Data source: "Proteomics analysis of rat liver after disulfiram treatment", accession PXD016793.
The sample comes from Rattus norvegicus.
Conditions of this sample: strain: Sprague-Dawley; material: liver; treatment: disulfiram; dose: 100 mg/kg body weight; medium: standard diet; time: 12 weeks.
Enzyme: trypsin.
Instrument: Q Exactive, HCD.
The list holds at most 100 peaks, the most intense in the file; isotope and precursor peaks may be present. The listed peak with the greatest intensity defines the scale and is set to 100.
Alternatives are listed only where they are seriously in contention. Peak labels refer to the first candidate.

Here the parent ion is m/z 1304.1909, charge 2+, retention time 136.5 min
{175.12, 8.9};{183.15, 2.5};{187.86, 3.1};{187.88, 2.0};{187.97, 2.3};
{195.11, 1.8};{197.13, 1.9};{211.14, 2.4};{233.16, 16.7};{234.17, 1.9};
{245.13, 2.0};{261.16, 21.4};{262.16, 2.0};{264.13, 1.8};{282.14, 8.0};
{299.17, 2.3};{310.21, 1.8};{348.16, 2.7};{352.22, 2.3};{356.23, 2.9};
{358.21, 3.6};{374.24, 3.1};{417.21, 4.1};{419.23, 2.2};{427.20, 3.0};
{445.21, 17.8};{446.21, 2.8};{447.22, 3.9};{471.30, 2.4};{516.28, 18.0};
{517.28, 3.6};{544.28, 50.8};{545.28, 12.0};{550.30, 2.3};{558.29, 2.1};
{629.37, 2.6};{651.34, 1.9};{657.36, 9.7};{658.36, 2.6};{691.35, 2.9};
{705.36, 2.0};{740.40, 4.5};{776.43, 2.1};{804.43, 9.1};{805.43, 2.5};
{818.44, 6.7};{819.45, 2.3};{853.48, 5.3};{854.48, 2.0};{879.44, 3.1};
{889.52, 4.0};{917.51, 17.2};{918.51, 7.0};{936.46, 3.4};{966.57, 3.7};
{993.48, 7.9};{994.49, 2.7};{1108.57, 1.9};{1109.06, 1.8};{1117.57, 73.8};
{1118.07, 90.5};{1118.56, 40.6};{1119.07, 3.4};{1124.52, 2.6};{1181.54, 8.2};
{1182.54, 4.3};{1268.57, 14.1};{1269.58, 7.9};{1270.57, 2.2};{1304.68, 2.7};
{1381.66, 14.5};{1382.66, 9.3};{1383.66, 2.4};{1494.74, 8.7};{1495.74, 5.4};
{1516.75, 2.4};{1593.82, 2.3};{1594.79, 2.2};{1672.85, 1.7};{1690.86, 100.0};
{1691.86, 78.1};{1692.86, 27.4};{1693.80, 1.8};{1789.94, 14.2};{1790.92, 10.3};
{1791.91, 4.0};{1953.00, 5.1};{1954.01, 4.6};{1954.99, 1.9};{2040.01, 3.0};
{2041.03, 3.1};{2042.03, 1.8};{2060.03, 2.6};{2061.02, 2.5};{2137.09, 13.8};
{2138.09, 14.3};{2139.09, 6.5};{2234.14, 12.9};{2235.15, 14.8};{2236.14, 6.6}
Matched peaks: y1 175.12, y4 550.30, y5 651.34, y7 879.44, y8 936.46, y9 993.48, y10 1124.52, y11 1181.54, y12 1268.57, y13 1381.66, y14 1494.74, y15 1593.82, y16 1690.86, y17 1789.94, y18 1953.00, y19 2040.01, y20 2137.09, y21 2234.14, y21++ 1117.57, b2 261.16, b3 374.24, b4 471.30, b7 818.44, b8 917.51, y16-H2O 1672.85, y21-H2O++ 1108.57, b3-H2O 356.23, a2 233.16, a8 889.52, int LP-CO 183.15, int PP 195.11, int VP 197.13, int LP 211.14, int PPS-H2O 264.13, int PPS 282.14, int PVI 310.21, int PSY 348.16, int PPSY 445.21, int PSYV 447.22, int PPSYV 544.28, a2 M+1 234.17, b2 M+1 262.16, int PPSY M+1 446.21, int PPSYV M+1 545.28, b7 M+1 819.45, b8 M+1 918.51, y9 M+1 994.49, y21-H2O++ M+1 1109.06, y21++ M+1 1118.07, y21++ M+2 1118.56, y21++ M+3 1119.07, y11 M+1 1182.54, y12 M+1 1269.58, y13 M+1 1382.66, y13 M+2 1383.66, y14 M+1 1495.74, y16 M+1 1691.86, y16 M+2 1692.86, y18 M+1 1954.01, y20 M+1 2138.09, y20 M+2 2139.09, y21 M+1 2235.15, y21 M+2 2236.14
Candidate peptides:
1) FILPPSYVPVILSGMGGPMTFIDR [99%]
Mods: none; Monoisotopic mass: 2606.3641 Da; Matched intensity: 86%; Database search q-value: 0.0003; Observed mass: 2606.367 Da